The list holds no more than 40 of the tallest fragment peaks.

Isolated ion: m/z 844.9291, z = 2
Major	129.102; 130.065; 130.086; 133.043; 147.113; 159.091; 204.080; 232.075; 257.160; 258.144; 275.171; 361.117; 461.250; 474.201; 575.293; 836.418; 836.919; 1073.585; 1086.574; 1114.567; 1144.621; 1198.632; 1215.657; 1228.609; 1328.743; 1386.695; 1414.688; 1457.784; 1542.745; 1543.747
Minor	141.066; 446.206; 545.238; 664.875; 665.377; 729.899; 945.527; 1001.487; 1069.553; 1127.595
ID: C(cam)AEIAAQRTINWQK
Probability correct: 99%
Monoisotopic mass: 1687.8464 Da
Intensity explained: 95%
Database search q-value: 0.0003
Observed mass: 1687.844 Da
Assignments: 129.102 -> y1-H2O, 130.086 -> y1-NH3, 133.043 -> a1, 147.113 -> y1, 159.091 -> immonium W, 204.080 -> a2, 232.075 -> b2, 257.160 -> y2-H2O, 258.144 -> y2-NH3, 275.171 -> y2, 361.117 -> b3, 446.206 -> a4, 461.250 -> y3, 474.201 -> b4, 545.238 -> b5, 575.293 -> y4, 664.875 -> y11++, 665.377 -> y11++ 13C, 836.418 -> prec-NH3++, 836.919 -> prec-NH3++ 13C, 945.527 -> y7, 1001.487 -> b9, 1073.585 -> y8, 1086.574 -> a10, 1114.567 -> b10, 1127.595 -> y9-NH3, 1144.621 -> y9, 1198.632 -> y10-NH3, 1215.657 -> y10, 1228.609 -> b11, 1328.743 -> y11, 1386.695 -> a12, 1414.688 -> b12, 1457.784 -> y12, 1542.745 -> b13, 1543.747 -> b13 13C

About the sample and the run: The digest was prepared with trypsin. Spectra from Orbitrap Exploris 480, fragmentation method HCD.